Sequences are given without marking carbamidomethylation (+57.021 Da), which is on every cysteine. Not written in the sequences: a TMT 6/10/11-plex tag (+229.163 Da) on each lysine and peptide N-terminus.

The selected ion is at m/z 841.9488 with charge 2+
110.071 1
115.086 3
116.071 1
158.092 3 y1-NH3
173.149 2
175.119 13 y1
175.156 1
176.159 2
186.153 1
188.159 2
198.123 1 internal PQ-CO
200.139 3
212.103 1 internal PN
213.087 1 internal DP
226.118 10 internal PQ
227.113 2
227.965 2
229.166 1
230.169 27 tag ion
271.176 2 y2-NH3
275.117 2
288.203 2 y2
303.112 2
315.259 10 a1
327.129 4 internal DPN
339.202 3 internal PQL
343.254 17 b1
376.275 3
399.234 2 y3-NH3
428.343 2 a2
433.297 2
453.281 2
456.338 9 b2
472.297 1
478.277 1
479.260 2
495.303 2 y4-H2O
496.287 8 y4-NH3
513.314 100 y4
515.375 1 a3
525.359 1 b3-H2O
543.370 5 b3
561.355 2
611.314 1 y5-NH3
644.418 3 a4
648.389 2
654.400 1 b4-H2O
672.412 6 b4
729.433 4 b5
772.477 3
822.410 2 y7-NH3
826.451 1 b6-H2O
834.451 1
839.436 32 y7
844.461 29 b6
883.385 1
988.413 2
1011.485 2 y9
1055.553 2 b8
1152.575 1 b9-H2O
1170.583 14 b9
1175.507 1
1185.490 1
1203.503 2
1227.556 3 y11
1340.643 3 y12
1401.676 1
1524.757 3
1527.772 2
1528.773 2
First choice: LLSEGDPNDPQLR, 99%
Modifications: only the fixed ones | Formula: C69[13C]4H120N19[15N]O25 | Share of listed intensity explained: 84% | Backbone bonds with an ion: 10 of 12 | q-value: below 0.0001 | Protein's organism: Drosophila melanogaster | Neutral mass: 1681.883 Da | Order taken from the database: P7-N8, P10-Q11

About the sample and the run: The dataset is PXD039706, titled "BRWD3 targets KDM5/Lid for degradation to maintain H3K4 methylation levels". The sample was obtained from Drosophila melanogaster. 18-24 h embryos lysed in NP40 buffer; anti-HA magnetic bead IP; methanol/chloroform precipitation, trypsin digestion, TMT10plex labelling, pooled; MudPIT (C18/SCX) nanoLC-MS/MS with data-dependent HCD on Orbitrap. The sample: material: embryos; time: 18-24 h after egg laying; extract: anti-HA immunoprecipitation; mixed conditions: BRWD3-HA IP and Oregon-R control IP, 3 replicates each. Digestion was done with trypsin. Instrument = Orbitrap Fusion; fragmentation = HCD.